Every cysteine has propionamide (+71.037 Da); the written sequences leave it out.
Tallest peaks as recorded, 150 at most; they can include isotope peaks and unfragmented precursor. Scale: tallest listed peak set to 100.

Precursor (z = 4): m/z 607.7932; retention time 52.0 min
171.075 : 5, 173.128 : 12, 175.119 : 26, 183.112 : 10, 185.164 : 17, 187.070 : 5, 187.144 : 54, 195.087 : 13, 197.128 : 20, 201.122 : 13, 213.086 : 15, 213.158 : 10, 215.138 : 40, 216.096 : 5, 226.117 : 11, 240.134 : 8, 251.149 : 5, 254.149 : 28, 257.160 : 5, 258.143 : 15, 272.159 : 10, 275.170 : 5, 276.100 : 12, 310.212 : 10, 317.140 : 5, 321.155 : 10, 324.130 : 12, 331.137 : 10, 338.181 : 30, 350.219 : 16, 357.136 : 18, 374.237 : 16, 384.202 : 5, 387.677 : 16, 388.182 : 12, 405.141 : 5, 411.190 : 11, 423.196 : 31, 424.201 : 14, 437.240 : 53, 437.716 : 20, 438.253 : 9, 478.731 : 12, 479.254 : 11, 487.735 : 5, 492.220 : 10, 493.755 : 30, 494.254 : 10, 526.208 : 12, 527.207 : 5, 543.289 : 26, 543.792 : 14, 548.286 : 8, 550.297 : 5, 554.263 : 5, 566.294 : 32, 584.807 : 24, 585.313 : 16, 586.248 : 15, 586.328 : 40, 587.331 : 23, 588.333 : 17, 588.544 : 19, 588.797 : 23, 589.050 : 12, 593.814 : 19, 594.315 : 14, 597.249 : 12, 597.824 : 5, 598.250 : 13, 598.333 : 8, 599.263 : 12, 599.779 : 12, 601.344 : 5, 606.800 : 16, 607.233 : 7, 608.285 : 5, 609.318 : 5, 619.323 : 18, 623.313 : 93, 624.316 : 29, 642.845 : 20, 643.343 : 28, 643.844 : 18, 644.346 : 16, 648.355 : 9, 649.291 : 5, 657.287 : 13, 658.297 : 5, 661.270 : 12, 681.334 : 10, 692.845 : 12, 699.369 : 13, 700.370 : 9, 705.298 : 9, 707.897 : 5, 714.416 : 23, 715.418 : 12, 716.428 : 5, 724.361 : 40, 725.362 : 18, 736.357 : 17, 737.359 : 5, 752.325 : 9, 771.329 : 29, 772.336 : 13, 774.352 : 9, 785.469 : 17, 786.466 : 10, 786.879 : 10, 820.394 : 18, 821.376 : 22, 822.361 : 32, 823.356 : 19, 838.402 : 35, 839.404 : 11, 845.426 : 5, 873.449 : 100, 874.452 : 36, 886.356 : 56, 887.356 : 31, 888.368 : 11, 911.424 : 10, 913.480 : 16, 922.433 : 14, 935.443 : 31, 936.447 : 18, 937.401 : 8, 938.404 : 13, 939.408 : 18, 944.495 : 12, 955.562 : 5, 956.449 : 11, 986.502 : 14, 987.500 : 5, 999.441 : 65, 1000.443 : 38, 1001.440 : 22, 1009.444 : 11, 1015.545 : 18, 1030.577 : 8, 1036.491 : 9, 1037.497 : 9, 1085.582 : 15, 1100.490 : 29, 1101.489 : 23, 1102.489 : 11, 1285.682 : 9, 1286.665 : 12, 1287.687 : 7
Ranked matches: {"VLHEAEGHIVTCETNTGEVYR": 0.99}
Modified residues: only the fixed ones
Elemental formula: C103H162N30O36S
Calculated mass: 2427.1489 Da
Error: -2.1 ppm
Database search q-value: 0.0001
Protein: Small nuclear ribonucleoprotein Sm D3 (SNRPD3, P62318)
Organism: Homo sapiens
Measured neutral mass: 2427.144 Da
Order not fixed by the main ion series: V1-L2, E6-G7, H8-I9, C12-T14, E18-V19
Identified fragments: 623.313 -> y5, 724.361 -> y6, 838.402 -> y7, 566.294 -> y4, 338.181 -> y2, 493.755 -> b9 2+, 624.316 -> y5 M+1, 543.289 -> b10 2+, 175.119 -> y1, 584.807 -> b11-H2O 2+, 821.376 -> y7-NH3, 593.814 -> b11 2+, 820.394 -> y7-H2O, 725.362 -> y6 M+1, 185.164 -> a2, 736.357 -> b7, 350.219 -> b3, 585.313 -> b11-H2O 2+ M+1, 986.502 -> b9, 543.792 -> b10 2+ M+1, 594.315 -> b11 2+ M+1, 324.130 -> int(EGH), 411.190 -> y7-NH3 2+, 839.404 -> y7 M+1, 494.254 -> b9 2+ M+1, 213.158 -> b2, 321.155 -> y2-NH3, 786.879 -> b14-H2O 2+, 240.134 -> b4 2+, 548.286 -> y4-H2O, 550.297 -> b5, 737.359 -> b7 M+1, 405.141 -> int(TCE), 987.500 -> b9 M+1

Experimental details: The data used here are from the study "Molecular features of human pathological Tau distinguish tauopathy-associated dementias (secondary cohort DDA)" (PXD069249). The sample was prepared from Homo sapiens. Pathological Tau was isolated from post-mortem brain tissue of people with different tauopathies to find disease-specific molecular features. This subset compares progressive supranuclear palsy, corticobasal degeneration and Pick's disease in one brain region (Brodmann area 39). Experimental condition: material: brain tissue, Brodmann area 39; extract: sarkosyl-insoluble fraction; clinical group: progressive supranuclear palsy. The sample was digested using trypsin. Fragmentation: HCD; instrument: Q Exactive HF.